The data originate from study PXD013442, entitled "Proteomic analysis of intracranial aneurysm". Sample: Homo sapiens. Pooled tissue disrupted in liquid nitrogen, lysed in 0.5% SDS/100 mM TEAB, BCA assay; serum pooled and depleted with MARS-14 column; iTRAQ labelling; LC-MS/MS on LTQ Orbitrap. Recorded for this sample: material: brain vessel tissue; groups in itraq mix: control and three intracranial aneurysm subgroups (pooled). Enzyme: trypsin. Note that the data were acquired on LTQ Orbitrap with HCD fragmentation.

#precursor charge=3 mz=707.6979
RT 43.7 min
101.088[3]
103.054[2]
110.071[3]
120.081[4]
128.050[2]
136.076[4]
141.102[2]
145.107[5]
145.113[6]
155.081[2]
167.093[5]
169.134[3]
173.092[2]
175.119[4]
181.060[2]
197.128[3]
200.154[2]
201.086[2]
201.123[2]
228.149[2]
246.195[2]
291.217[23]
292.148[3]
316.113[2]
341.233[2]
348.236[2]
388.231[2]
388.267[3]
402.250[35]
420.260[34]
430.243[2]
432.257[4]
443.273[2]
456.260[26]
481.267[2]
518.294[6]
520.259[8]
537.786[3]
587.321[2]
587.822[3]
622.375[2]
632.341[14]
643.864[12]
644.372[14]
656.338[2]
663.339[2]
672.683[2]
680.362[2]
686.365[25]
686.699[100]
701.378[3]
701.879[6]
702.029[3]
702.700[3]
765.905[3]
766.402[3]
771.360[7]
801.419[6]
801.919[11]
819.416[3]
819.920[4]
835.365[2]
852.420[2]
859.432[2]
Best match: [iTRAQ4plex]-M[Oxidation]LDAEDIVNTARPDEK[iTRAQ4plex] 0.99
Mods: an iTRAQ 4-plex tag on the N-terminus, oxidation on M1 and an iTRAQ 4-plex tag on K16; Molecular formula: C83[13C]6H149N23[15N]2O32S; Monoisotopic mass: 2120.0663 Da; Precursor mass error: +2.6 ppm; Intensity explained: 50%; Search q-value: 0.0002
Fragment assignments: 291.22 y1, 292.15 b1, 316.11 internal DAE, 341.23 b2-CH4SO, 402.25 y2-H2O, 420.26 y2, 430.24 y6++, 456.26 b3-CH4SO, 520.26 b3, 537.79 y8++, 587.32 y9++, 587.82 y9++ isotope, 632.34 y4, 643.86 y10++, 656.34 b5-CH4SO, 686.37 prec-CH4SO+++, 701.38 y11++, 702.03 prec-NH3+++, 765.91 y12++, 766.40 y12++ isotope, 801.42 y13++, 801.92 y13++ isotope, 835.37 b6